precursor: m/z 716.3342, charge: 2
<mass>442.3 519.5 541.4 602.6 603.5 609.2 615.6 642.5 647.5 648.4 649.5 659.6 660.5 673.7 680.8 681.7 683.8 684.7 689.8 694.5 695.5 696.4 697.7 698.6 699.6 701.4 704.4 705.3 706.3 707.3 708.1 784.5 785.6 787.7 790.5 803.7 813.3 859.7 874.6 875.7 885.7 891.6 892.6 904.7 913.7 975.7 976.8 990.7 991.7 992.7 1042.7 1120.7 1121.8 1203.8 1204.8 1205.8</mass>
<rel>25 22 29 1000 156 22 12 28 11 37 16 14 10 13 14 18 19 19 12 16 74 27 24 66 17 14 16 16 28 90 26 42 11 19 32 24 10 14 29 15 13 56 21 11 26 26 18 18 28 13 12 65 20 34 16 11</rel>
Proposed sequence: (ac)-AAADAVTAAEEQDK (0.99)
Chemical formula: C58H94N16O26 | Theoretical neutral mass: 1430.6525 Da | Error: +0.9 ppm | Cleavages seen: 5 of 13 | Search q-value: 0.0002 | Neutral mass: 1430.654 Da
Ion assignments: {"y4": 519.5, "y5": 648.4, "y7": 790.5, "y8": 891.6, "b5": 442.3, "b6": 541.4, "b7": 642.5, "b9": 784.5, "b10": 913.7, "b8-H2O": 695.5, "precursor-H2O++": 707.3, "y5 13C": 649.5, "b8-H2O 13C": 696.4, "b9 13C": 785.6, "y8 13C": 892.6}

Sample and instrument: Sample: Selaginella moellendorffii. Recorded for this sample: run type: fraction series; material: green tissue; extract: native protein extract, size exclusion chromatography; fraction: SEC fraction 04. Digest: trypsin. MS instrument: Orbitrap Fusion Lumos. Fragments were measured at unit resolution, so match them within 0.5 m/z.